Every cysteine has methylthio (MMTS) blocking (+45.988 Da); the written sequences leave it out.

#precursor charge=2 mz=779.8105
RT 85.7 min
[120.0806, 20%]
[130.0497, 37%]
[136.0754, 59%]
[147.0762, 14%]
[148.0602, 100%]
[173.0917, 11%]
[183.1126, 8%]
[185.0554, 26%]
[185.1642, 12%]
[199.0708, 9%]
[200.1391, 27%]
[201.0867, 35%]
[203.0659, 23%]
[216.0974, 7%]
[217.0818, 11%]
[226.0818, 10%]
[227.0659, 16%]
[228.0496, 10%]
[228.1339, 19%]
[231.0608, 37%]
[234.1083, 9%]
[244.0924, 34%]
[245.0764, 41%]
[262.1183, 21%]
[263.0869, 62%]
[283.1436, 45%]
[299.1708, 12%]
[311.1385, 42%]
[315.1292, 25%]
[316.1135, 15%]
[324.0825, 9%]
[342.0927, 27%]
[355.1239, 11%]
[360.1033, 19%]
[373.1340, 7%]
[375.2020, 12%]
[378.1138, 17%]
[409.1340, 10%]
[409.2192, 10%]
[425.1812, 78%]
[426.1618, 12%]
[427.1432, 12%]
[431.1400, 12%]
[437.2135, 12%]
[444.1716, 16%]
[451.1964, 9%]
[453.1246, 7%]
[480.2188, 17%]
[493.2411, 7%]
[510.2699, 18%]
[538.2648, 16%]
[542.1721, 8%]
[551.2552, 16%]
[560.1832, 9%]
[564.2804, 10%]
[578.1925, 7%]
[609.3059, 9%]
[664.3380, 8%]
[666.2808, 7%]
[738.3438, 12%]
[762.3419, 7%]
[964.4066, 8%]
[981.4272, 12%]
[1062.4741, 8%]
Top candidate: YFNIAENEAEDDE (confidence 99%)
PTMs: none
Elemental formula: C66H91N15O29
Bonds covered: 9 of 12
Protein: Large ribosomal subunit protein eL22 (AXG93_1520s1030, A0A176VGD8)
Organism: Marchantia polymorpha
Measured neutral mass: 1557.606 Da
Order not shown by the fragments: Y1-F2, N7-E8, A9-E10
Marked peaks:
m/z 120.0806: imm. F
m/z 130.0497: y1-H2O+
m/z 136.0754: imm. Y
m/z 148.0602: y1+
m/z 173.0917: int. AE-CO
m/z 200.1391: int. NI-CO
m/z 201.0867: int. AE
m/z 203.0659: int. DD-CO
m/z 216.0974: int. EN-CO
m/z 226.0818: int. EN-H2O
m/z 228.1339: int. NI
m/z 231.0608: int. DD
m/z 244.0924: int. EN
m/z 245.0764: y2-H2O+
m/z 262.1183: int. FN
m/z 263.0869: y2+
m/z 283.1436: a2+
m/z 299.1708: int. NIA
m/z 311.1385: b2+
m/z 315.1292: int. AEN
m/z 316.1135: int. AED
m/z 355.1239: int. ENE-H2O
m/z 360.1033: y3-H2O+
m/z 373.1340: int. ENE
m/z 375.2020: int. FNI
m/z 378.1138: y3+
m/z 425.1812: b3+
m/z 431.1400: int. AEDD
m/z 444.1716: int. AENE
m/z 510.2699: a4+
m/z 538.2648: b4+
m/z 560.1832: y5-H2O+
m/z 578.1925: y5+
m/z 609.3059: b5+
m/z 738.3438: b6+
m/z 964.4066: b8-NH3+
m/z 981.4272: b8+

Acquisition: The sample comes from Marchantia polymorpha. Digested with trypsin. Acquisition details: instrument Orbitrap Exploris 480, fragmentation HCD.